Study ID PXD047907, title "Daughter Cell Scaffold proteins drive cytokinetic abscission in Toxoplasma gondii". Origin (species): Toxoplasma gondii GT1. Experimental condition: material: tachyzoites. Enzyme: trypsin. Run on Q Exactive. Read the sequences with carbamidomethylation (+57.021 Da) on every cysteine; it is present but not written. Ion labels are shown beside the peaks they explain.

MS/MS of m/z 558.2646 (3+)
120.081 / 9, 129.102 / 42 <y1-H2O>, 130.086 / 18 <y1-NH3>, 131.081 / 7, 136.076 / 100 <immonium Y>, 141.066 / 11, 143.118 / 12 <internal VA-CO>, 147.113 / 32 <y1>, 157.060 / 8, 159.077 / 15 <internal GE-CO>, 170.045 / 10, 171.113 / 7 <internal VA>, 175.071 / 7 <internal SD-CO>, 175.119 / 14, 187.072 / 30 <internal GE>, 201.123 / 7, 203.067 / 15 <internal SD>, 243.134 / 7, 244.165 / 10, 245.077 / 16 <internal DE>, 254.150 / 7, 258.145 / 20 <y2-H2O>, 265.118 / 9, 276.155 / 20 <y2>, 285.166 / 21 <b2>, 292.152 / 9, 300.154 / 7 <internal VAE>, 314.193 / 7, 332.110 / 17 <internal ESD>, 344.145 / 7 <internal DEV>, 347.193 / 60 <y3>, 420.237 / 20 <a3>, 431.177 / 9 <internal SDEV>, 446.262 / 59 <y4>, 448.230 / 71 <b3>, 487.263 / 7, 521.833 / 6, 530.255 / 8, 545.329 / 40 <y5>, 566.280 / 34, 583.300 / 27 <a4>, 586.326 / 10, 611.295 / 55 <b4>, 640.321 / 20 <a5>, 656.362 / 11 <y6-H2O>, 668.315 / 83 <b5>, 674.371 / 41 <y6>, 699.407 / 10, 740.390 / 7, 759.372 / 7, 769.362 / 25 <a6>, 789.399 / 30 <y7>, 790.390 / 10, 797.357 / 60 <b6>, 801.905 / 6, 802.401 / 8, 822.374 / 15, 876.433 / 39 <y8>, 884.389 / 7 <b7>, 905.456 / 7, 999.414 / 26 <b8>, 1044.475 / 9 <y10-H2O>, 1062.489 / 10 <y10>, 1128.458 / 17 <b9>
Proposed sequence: RQYYGESDEVVAEK
Certainty: 99%
Elemental formula: C72H109N19O27
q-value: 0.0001
Organism: Toxoplasma gondii
Observed mass: 1671.772 Da
Order not fixed by the main ion series: R1-Q2